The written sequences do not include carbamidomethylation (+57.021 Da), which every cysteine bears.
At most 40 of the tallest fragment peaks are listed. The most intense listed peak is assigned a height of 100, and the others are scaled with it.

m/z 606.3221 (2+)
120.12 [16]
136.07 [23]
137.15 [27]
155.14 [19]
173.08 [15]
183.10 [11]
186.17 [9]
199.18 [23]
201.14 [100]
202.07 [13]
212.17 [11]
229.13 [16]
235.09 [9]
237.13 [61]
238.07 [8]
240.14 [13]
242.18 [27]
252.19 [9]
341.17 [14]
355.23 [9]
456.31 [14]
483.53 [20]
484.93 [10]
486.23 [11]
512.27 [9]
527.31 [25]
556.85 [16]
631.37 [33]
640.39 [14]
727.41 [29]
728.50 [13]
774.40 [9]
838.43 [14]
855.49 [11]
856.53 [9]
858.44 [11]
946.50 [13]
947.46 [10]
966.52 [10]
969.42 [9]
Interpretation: DIQQSLADVSK[+8.0142] - high, 99%
Precursor mass error: +1.0 ppm
Bonds covered: 9 of 10
Organism: Homo sapiens
Measured neutral mass: 1210.630 Da
Stretches of unproven order: D1-I2
Fragment matches: y1-H2O at 137.15 | y1 at 155.14 | a2 at 201.14 | b2 at 229.13 | y2 at 242.18 | y3 at 341.17 | y4 at 456.31 | y5 at 527.31 | y6 at 640.39 | y7 at 727.41 | y7 isotope at 728.50 | y8-NH3 at 838.43 | y8 at 855.49 | y9-NH3 at 966.52

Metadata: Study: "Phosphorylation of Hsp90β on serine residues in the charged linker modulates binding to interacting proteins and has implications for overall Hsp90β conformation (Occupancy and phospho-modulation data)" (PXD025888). Source species: Homo sapiens. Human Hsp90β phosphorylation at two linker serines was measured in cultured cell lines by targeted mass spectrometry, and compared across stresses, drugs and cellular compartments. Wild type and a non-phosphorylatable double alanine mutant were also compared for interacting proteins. Analysis was carried out on Orbitrap Fusion. Expect fragment mass errors of up to 0.5 m/z.